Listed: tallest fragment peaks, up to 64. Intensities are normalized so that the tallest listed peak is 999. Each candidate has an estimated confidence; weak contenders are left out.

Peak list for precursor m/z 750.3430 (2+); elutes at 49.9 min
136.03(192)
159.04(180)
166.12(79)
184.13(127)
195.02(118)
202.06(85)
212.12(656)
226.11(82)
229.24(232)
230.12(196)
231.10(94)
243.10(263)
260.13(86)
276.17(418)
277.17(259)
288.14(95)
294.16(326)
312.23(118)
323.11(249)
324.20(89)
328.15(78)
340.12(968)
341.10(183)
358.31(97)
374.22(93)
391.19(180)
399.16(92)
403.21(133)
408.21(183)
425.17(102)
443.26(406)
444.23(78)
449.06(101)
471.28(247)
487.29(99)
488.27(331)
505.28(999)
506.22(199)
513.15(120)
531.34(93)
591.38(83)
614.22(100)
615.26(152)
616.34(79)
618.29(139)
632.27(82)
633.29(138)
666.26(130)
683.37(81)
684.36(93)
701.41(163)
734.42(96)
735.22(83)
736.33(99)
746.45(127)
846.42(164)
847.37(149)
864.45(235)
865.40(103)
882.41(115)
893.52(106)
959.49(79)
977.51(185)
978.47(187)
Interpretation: QTWDTSYIPNQF
Match confidence: 99%
PTMs: none | Formula: C69H94N16O22 | Mass error: -0.9 ppm | Share of listed intensity explained: 47% | Cleavages seen: 7 of 11 | Species: Ruminiclostridium cellulolyticum | Neutral mass: 1498.671 Da | Order not shown by the fragments: Q1-D4, S6-Y7
Identified fragments: 166.12 [y1], 294.16 [y2], 408.21 [y3], 505.28 [y4], 618.29 [y5], 531.34 [b4], 632.27 [b5], 882.41 [b7], 276.17 [y2-H2O], 391.19 [y3-NH3], 487.29 [y4-H2O], 488.27 [y4-NH3], 212.12 [b2-H2O], 399.16 [b3-NH3], 513.15 [b4-H2O], 614.22 [b5-H2O], 615.26 [b5-NH3], 864.45 [b7-H2O], 977.51 [b8-H2O], 978.47 [b8-NH3], 202.06 [a2], 136.03 [imm. Y], 159.04 [imm. W], 506.22 [y4 13C], 616.34 [b5-NH3 13C]

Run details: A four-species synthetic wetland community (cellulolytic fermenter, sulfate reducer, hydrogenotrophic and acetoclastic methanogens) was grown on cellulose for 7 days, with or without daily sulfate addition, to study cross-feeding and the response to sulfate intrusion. Conditions of this sample: organism: Ruminiclostridium cellulolyticum + Desulfovibrio vulgaris + Methanospirillum hungatei + Methanosaeta concilii; strain: H10 + Hildenborough + JF-1 + GP6; material: cells (quad-culture cell pellet); medium: modified VM medium with 10 g/L cellulose. Proteolytic enzyme: trypsin. Spectra were recorded on LTQ Orbitrap Elite using HCD fragmentation. Fragment m/z values are accurate only to about 0.5.